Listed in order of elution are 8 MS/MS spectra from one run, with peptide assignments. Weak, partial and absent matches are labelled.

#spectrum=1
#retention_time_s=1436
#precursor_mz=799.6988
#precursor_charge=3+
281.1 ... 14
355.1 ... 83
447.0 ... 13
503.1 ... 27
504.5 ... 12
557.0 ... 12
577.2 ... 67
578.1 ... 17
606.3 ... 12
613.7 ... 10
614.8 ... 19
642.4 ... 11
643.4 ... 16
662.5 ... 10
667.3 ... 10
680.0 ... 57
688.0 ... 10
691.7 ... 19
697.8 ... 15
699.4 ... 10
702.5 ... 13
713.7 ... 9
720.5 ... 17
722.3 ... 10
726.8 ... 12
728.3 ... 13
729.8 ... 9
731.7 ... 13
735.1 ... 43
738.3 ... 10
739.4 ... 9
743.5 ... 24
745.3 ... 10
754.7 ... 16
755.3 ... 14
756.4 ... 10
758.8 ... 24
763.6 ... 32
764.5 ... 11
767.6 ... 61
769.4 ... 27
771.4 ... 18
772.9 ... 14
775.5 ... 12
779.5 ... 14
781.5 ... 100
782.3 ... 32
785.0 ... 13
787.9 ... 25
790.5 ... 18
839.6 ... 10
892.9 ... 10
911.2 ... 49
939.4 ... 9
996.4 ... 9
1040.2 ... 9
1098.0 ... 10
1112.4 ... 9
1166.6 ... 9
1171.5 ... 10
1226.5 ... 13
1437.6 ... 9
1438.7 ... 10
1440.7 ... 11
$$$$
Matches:
- [TMTpro]-GSR[Deamidated]GGSGGSYGGGGSGGGYGGGSGSR - tentative
Labelled peaks: y7 at 577.2; y19++ at 767.6; y11 at 911.2; b16-H2O++ at 763.6; y6-NH3 at 503.1; b11++ at 614.8; y7 M+1 at 578.1; b5 at 720.5; b12++ at 643.4; y16 at 1226.5; y14++ at 557.0; b3 at 606.3; y21++ at 839.6; y16++ at 613.7; b10 at 1171.5; y8-H2O at 722.3; y14 at 1112.4; b22++ at 996.4; b20++ at 939.4; b23++ at 1040.2

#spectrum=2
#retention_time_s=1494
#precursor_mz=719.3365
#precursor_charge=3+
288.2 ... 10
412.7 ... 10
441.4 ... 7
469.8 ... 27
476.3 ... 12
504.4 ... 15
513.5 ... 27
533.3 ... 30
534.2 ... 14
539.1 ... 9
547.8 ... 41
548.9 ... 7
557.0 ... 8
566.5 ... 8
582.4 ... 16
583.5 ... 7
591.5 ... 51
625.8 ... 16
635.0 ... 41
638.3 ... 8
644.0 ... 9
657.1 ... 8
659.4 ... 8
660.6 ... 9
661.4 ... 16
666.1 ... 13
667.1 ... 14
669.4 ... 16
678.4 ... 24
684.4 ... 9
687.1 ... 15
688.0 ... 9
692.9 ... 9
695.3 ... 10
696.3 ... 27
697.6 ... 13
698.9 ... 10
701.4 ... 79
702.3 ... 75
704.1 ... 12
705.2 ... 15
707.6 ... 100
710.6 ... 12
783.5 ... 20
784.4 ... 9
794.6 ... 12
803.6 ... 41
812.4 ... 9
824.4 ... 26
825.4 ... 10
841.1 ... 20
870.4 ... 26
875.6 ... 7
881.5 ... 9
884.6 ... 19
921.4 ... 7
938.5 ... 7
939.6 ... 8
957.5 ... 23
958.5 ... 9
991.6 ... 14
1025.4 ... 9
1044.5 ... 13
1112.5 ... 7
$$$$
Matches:
- [TMTpro]-NQGGYGGSSSSSSYGSGR[Deamidated]R - good
Calculated mass: 2154.9851 Da
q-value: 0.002
Labelled peaks: b10-H2O++ at 591.5; b14-H2O++ at 803.6; b9-H2O++ at 547.8; b11-H2O++ at 635.0; y5 at 533.3; y6 at 696.3; b5 at 824.4; y8 at 870.4; b12-H2O++ or y6-H2O at 678.4; y9 at 957.5; y7 at 783.5; b15++ at 841.1; b16++ at 884.6; b4 at 661.4; y5 M+1 at 534.2; y14++ at 667.1; b18++ at 991.6; y10 at 1044.5; y4 at 476.3; b5 M+1 at 825.4; y9 M+1 at 958.5; b14++ at 812.4; y7 M+1 at 784.4; b11++ at 644.0; b6 at 881.5; y11++ at 566.5; b9++ at 557.0; y13++ at 638.3; b6++ at 441.4; b9 at 1112.5; b7 at 938.5; b7-NH3 at 921.4; b16-H2O++ at 875.6

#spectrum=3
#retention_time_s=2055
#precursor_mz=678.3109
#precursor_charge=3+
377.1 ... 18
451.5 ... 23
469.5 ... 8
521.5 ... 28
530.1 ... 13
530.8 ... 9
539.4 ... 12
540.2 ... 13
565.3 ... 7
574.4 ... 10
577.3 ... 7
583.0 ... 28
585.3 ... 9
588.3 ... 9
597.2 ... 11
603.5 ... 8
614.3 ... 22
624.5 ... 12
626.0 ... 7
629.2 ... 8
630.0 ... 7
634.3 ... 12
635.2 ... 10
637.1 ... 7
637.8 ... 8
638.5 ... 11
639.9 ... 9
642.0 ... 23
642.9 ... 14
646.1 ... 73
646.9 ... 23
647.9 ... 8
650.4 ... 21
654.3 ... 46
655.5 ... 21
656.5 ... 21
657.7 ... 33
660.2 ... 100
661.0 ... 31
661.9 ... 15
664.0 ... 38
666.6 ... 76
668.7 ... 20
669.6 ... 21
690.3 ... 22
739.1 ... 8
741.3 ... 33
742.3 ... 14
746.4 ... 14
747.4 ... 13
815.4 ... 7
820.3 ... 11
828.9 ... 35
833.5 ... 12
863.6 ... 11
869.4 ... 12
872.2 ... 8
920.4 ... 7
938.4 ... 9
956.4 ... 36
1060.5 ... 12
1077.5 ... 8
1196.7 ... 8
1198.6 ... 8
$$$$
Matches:
- [TMTpro]-DYYSSR[Deamidated]SQSGGYSDR - good
Calculated mass: 2031.9095 Da
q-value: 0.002
Source protein: Cold-inducible RNA-binding protein (CIRBP, Q14011)
Location: 140-154
Labelled peaks: y6 at 654.3; y9 at 956.4; b12++ at 828.9; y7 at 741.3; b7++ at 583.0; b9++ at 690.3; y6 M+1 at 655.5; y3 at 377.1; b3 at 746.4; y7 M+1 at 742.3; y4 at 540.2; b6++ at 539.4; b4 at 833.5; y8 at 869.4; y5 at 597.2; b13-H2O++ at 863.6; y9-H2O at 938.4; b6 at 1077.5; b8-H2O++ at 637.8; b2-H2O at 565.3; b5 at 920.4; b4-H2O at 815.4

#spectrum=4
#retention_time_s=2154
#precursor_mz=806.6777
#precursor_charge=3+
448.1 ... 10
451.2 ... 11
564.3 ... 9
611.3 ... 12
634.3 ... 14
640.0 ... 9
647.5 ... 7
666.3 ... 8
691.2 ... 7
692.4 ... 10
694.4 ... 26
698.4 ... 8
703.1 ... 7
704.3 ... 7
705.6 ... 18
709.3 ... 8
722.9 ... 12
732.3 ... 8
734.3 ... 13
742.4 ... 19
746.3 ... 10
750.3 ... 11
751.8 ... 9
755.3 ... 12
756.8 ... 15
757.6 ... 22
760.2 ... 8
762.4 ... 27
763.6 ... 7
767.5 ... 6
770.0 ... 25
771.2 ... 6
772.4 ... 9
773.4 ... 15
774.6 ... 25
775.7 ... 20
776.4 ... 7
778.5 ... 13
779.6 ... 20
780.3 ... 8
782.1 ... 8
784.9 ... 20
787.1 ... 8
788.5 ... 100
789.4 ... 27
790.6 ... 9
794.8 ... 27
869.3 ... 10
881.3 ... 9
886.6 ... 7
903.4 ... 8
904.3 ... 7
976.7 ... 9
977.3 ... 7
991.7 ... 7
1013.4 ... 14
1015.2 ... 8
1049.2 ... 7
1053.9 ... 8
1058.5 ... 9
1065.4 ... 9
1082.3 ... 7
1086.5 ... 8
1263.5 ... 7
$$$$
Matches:
- [TMTpro]-GGGGGGYGSGGSSYGSGGGSYGSGGGGG - good
Calculated mass: 2417.0077 Da
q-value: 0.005
Source protein: Keratin, type II cytoskeletal 1 (KRT1, P04264)
Location: 519-546
Labelled peaks: b14-H2O++ at 694.4; y14 at 1013.4; b15-H2O++ at 722.9; y8 at 611.3; y10 at 755.3; y12 at 869.3; y7 at 448.1; y9 at 698.4; b24++ at 1086.5; b23-H2O++ at 1049.2; y16 at 1263.5; b6 at 647.5

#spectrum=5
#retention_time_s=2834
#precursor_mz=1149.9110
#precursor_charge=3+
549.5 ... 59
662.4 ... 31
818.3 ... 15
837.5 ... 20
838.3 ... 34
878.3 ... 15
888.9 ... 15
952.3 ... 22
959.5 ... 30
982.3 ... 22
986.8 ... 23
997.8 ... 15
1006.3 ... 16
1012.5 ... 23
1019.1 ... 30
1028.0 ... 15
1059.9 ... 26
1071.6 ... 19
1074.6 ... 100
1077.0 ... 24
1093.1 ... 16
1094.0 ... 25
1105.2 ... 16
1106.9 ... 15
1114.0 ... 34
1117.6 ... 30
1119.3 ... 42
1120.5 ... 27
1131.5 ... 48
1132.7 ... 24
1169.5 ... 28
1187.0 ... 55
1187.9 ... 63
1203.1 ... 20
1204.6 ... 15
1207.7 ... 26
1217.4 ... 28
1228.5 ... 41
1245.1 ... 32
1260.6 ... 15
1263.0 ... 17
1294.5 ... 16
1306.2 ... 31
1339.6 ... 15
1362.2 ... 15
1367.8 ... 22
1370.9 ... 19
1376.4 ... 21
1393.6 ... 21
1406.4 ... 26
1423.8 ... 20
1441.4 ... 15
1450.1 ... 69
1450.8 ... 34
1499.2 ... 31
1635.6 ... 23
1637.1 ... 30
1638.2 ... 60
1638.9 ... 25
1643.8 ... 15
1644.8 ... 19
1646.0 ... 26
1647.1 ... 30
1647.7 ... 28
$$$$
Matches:
- [TMTpro]-EDLPAEN[Deamidated]GETK[TMTpro]TEESPASDEAGEK[TMTpro] with an M+1 precursor - tentative
Labelled peaks: b7 at 1074.6; y22++ at 1450.1; b2 at 549.5; y17++ at 1187.0; b8 at 1131.5; b3 at 662.4; b23++ at 1499.2; b6 at 959.5; b16++ at 1169.5; y9 at 1207.7; y15++ at 1094.0; b8 M+1 at 1132.7; b14++ at 1077.0; b13++ at 1012.5; y21++ at 1393.6; y5 at 837.5; y11 at 1423.8; b9 at 1260.6; b17++ at 1204.6

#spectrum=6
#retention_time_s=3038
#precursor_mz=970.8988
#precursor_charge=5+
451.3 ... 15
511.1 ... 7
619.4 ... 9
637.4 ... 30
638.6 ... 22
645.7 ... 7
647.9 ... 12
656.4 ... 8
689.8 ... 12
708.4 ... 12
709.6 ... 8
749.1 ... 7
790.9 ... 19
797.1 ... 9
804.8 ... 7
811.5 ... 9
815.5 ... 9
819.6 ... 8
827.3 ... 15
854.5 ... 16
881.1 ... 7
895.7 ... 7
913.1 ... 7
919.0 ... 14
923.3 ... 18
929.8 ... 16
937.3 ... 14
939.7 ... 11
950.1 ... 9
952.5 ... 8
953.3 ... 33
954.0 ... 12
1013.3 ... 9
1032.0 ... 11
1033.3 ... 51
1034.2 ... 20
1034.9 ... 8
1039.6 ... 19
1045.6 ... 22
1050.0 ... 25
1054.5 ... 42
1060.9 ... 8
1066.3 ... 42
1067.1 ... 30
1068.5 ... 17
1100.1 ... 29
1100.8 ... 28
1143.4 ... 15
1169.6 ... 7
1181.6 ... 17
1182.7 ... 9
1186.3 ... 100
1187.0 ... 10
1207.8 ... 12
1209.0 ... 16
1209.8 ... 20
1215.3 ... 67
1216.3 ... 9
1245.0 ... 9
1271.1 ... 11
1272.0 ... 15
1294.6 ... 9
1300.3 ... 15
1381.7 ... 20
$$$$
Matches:
- [TMTpro]-QAEVANQETK[TMTpro]EDLPAEN[Deamidated]GETK[TMTpro]TEESPASDEAGEK[TMTpro] with an M+1 precursor - good
- [TMTpro]-QAEVANQETK[TMTpro]EDLPAENGETK[TMTpro]TEESPASDEAGEK[TMTpro] with an M+2 precursor - speculative
Deamidation and a 13C precursor both add about 1 Da.
Calculated mass: 4848.4419 Da
Source protein: Non-histone chromosomal protein HMG-14 (HMGN1, P05114)
Location: 62-95
Labelled peaks (best match): b25+++ at 1215.3; b13++ at 1033.3; b21+++ at 1066.3; y3 at 637.4; b7 at 1045.6; y7 at 1039.6; b16++ at 1181.6; b10++ at 854.5; y19-H2O++ or b28+++ at 1300.3; y1 at 451.3; b11++ at 919.0; y10++ at 647.9; y4 at 708.4; y9 at 1207.8; y3-H2O at 619.4; y18++ at 1245.0; y10 at 1294.6; y6 at 952.5; y5-H2O at 819.6

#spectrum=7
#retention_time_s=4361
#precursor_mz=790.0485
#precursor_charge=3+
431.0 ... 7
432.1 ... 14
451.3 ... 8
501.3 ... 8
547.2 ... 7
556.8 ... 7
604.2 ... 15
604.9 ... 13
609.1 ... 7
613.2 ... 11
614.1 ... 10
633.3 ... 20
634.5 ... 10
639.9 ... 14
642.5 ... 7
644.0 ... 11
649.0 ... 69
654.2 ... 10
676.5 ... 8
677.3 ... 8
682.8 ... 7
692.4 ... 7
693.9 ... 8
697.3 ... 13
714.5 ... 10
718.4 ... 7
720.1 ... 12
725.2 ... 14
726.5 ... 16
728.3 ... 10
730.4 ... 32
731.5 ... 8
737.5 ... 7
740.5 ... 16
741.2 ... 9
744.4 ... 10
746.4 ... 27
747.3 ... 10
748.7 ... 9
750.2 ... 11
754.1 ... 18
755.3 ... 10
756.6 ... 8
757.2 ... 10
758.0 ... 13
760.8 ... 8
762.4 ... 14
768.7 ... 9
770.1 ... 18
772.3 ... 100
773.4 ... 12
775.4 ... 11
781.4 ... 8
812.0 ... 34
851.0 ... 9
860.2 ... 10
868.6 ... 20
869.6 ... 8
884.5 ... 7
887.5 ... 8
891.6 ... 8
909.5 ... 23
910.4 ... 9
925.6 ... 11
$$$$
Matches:
- [TMTpro]-EYQLNDSAAYYLN[Deamidated]DLDR - fair
Labelled peaks: b9++ at 649.0; b11++ at 812.0; b10++ at 730.4; y6 at 746.4; y7 at 909.5; y5 at 633.3; b12++ at 868.6; a3 at 697.3; y6 M+1 at 747.3; y7 M+1 at 910.4; y4-NH3 at 501.3

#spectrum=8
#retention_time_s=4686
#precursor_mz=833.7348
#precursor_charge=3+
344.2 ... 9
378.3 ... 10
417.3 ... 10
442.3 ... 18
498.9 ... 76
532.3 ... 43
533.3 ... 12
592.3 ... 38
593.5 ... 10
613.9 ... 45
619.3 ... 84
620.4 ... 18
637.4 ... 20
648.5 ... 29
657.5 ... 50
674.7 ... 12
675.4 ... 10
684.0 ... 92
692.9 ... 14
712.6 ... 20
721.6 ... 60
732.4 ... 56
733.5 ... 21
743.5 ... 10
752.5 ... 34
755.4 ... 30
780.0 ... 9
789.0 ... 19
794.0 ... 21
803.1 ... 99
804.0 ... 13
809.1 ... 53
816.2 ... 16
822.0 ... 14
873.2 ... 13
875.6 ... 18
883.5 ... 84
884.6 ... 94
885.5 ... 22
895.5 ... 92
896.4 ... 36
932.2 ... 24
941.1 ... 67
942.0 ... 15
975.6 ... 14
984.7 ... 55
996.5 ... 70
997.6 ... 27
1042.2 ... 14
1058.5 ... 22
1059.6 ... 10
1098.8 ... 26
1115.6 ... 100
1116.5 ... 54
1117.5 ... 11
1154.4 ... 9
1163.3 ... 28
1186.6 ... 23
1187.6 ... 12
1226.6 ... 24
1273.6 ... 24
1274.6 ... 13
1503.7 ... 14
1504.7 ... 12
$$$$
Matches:
- [TMTpro]-ASEYQLN[Deamidated]DSAGYYLSDLER - good
Calculated mass: 2498.1774 Da
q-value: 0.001
Source protein: Guanine nucleotide-binding protein G(t) subunit alpha-1 (GNAT1, P11488)
Location: 139-157
Labelled peaks: y9 at 1115.6; b12++ at 803.1; b13++ at 884.6; y7 at 895.5; b10-H2O++ at 684.0; b5 at 883.5; y5 at 619.3; b6 at 996.5; b14++ at 941.1; b11++ at 721.6; y6 at 732.4; b15++ at 984.7; y9 M+1 at 1116.5; y14++ at 809.1; b9++ at 657.5; b8++ at 613.9; y4 at 532.3; b3 at 592.3; y7 M+1 at 896.4; y13++ at 752.5; b4 at 755.4; b9-H2O++ at 648.5; b18++ at 1163.3; b6 M+1 at 997.6; b17++ at 1098.8; b14-H2O++ at 932.2; b8 at 1226.6; y11 at 1273.6; y10 at 1186.6; y8 at 1058.5; b12-H2O++ at 794.0; y6 M+1 at 733.5; y11++ at 637.4; b11-H2O++ at 712.6; b13-H2O++ at 875.6; y5 M+1 at 620.4; y13 at 1503.7; b15-H2O++ at 975.6; b10++ at 692.9; b16++ at 1042.2; y15++ at 873.2; y11 M+1 at 1274.6; y4 M+1 at 533.3; y13 M+1 at 1504.7; y10 M+1 at 1187.6; y13-H2O++ at 743.5; y3 at 417.3; b3 M+1 at 593.5; y8 M+1 at 1059.6

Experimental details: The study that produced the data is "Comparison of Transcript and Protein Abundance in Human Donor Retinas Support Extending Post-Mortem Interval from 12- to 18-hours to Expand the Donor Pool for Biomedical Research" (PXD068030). Sample from Homo sapiens. The study tested whether extending the post-mortem interval from 12 to 18 hours changes transcript and protein abundance in human donor retinas. Paired eyes from 7 donors were used: the right eye retina was preserved at 12 hours and the left eye at 18 hours. Proteins were measured by TMTpro 16-plex quantitative proteomics, with all samples in one multiplex split into high-pH fractions. Recorded for this sample: material: retina (macular punch inferior to fovea); mixed in multiplex: post-mortem interval 12 h and 18 h, 7 donors; fraction: high pH fraction 17% acetonitrile. Enzymatic digestion was performed using trypsin. Which instrument and fragmentation? Orbitrap Eclipse and CID. Fragments were measured at unit resolution, so match them within 0.5 m/z.